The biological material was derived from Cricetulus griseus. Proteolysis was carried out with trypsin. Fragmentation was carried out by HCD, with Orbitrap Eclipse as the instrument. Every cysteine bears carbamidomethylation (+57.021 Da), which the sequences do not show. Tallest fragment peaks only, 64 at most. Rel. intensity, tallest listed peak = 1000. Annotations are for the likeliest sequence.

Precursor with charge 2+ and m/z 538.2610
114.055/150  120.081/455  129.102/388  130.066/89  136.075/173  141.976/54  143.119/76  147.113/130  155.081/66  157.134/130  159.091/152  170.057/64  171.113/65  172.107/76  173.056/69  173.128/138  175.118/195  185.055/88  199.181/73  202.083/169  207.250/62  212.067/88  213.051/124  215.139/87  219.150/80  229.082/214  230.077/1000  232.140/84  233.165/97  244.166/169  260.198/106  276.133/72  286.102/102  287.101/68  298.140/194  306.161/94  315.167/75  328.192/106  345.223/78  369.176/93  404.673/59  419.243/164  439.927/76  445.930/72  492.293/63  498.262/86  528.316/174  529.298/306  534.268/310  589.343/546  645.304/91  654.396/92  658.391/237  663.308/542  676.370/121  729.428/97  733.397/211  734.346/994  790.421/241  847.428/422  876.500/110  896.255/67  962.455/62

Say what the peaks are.
114.055 (b(1)), 120.081 (Imm-F), 175.118 (y(1)), 202.083 (int(GGS)), 229.082 (b(2)), 230.077 (int(DGG)), 232.140 (y(2)), 286.102 (b(3)), 328.192 (y(3)-NH3), 345.223 (y(3)), 492.293 (y(4)), 589.343 (y(5)), 676.370 (y(6)), 733.397 (y(7)), 790.421 (y(8)), 847.428 (y(9)), 962.455 (y(10))

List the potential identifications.
(ac)-ADGGGSPFLGR (high)